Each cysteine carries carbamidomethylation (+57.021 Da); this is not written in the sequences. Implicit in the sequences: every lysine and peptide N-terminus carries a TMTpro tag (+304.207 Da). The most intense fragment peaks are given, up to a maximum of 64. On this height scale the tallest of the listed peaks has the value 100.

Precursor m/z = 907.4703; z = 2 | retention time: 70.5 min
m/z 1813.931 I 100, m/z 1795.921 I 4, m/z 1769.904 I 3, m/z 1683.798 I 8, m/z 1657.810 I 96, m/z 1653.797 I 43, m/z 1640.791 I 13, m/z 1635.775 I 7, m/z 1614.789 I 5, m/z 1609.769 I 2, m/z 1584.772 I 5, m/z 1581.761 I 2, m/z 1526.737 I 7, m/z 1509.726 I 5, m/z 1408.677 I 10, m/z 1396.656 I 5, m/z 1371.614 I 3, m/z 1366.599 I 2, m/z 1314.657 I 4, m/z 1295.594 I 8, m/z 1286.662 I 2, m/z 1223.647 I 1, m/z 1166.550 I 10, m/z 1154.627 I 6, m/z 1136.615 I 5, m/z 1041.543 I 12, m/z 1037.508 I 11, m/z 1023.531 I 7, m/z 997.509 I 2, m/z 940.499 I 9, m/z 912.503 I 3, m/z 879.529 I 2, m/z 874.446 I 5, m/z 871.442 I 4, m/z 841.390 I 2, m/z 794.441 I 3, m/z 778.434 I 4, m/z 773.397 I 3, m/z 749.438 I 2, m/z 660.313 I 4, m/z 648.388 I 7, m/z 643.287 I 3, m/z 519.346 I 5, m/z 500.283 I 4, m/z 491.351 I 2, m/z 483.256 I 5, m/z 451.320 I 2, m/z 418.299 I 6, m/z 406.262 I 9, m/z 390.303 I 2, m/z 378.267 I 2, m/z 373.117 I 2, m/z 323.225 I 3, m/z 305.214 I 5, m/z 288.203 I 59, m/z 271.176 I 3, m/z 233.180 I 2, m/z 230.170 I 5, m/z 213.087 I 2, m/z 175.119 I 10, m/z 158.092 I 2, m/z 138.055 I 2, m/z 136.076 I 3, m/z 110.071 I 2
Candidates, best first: {"TIEEYTICPDLR": "99%"}
Modifications: only the fixed ones
Calculated mass: 1812.9252 Da
Precursor error: +0.4 ppm
Intensity explained: 57%
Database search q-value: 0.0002
Source protein: Phosphoglucomutase-like protein 5 (Pgm5, D3ZVR9)
Species: Rattus norvegicus
Marked peaks: 136.076 is imm(Y) | 158.092 is y1-NH3 | 175.119 is y1 | 271.176 is y2-NH3 | 288.203 is y2 | 305.214 is cleaved tag | 373.117 is internal-CPD | 378.267 is a1 | 406.262 is b1 | 483.256 is y4-NH3 | 491.351 is a2 | 500.283 is y4 | 519.346 is b2 | 643.287 is y5-NH3 | 648.388 is b3 | 660.313 is y5 | 773.397 is y6 | 874.446 is y7 | 912.503 is a5 | 940.499 is b5 | 1023.531 is b6-H2O | 1037.508 is y8 | 1041.543 is b6 | 1136.615 is b7-H2O | 1154.627 is b7 | 1166.550 is y9 | 1286.662 is a8 | 1295.594 is y10 | 1314.657 is b8 | 1408.677 is y11 | 1526.737 is b10 | 1813.931 is prec

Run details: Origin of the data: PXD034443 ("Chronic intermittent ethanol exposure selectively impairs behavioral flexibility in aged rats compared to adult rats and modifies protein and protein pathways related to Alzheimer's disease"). Sampled organism(s): Rattus norvegicus. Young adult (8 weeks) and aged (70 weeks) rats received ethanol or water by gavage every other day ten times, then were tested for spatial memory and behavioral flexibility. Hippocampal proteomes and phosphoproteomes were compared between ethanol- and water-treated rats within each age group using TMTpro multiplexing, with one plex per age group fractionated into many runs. Digestion was done with trypsin. Tandem mass spectra were obtained on Q Exactive HF.